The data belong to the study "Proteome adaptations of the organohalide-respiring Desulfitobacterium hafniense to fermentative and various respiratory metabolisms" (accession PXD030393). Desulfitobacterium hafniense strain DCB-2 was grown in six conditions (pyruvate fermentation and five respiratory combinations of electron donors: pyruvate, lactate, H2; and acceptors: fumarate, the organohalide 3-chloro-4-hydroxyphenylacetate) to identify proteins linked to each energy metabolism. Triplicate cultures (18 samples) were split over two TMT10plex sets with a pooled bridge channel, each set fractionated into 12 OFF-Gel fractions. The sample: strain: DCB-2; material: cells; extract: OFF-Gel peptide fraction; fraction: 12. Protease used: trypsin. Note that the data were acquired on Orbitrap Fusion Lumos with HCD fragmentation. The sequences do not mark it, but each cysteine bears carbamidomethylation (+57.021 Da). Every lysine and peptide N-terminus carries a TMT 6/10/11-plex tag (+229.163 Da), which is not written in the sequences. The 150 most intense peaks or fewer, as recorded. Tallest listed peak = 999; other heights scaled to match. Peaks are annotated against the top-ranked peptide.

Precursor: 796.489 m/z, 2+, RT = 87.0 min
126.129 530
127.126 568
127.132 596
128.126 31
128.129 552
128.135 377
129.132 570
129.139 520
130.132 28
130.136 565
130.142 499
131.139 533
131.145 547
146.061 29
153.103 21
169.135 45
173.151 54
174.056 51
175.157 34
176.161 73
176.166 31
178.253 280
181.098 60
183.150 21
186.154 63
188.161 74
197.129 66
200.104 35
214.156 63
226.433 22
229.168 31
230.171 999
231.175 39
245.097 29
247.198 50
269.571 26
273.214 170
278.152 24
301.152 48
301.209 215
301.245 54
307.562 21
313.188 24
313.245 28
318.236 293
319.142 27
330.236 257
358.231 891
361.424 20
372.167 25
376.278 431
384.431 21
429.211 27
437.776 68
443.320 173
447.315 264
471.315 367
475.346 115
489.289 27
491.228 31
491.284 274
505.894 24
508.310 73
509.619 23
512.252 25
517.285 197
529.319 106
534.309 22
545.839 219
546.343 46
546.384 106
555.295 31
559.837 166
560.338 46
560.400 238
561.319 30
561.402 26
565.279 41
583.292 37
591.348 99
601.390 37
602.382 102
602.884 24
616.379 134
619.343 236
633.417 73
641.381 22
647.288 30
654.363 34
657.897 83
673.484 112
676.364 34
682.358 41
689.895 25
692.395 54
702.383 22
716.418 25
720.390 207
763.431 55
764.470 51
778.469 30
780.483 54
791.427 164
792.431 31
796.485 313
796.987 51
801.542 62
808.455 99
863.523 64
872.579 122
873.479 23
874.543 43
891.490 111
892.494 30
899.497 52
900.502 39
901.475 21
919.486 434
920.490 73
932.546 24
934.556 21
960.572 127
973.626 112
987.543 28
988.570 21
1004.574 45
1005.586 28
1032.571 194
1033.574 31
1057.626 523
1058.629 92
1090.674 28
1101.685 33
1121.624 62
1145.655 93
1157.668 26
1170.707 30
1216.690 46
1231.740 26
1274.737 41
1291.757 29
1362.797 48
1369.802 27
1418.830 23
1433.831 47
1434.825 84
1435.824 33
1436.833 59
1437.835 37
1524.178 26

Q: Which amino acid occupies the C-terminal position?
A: K, that is, lysine.

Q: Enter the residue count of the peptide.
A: Number of residues: 10.

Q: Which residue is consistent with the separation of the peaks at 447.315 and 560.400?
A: Delta = 113.085; match: leucine or isoleucine (L/I) (residue mass 113.084).

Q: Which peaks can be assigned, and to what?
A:
376.278: y1+ +K
447.315: y2+ +A
560.400: y3+ +I
673.484: y4+ +I
801.542: y5+ +Q
872.579: y6+ +A
973.626: y7+ +T
1101.685: y8+ +Q
1291.757: y9+ +W[+3.9949]
301.209: b1+ +A
491.284: b2+ +W[+3.9949]
619.343: b3+ +Q
720.390: b4+ +T
791.427: b5+ +A
919.486: b6+ +Q
1032.571: b7+ +I
1145.655: b8+ +I
1216.690: b9+ +A
1274.737: y9-NH3+
702.383: b4-H2O+
901.475: b6-H2O+
273.214: a1+
591.348: a3+
692.395: a4+
763.431: a5+
891.490: a6+
1004.574: a7+
796.485: precursor++
301.152: internal QTA
313.188: internal AQI
429.211: internal QTAQ
491.228: internal W[+3.9949]QTA
230.171: tag ion
126.129: reporter ion
127.126: reporter ion
127.132: reporter ion
128.126: reporter ion
128.129: reporter ion
128.135: reporter ion
129.132: reporter ion
129.139: reporter ion
130.132: reporter ion
130.136: reporter ion
130.142: reporter ion
131.139: reporter ion
131.145: reporter ion
231.175: tag ion M+1
561.402: y3+ M+1
792.431: b5+ M+1
796.987: precursor++ M+1
892.494: a6+ M+1
920.490: b6+ M+1
1005.586: a7+ M+1
1033.574: b7+ M+1

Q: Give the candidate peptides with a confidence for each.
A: AW[+3.9949]QTAQIIAK (0.90)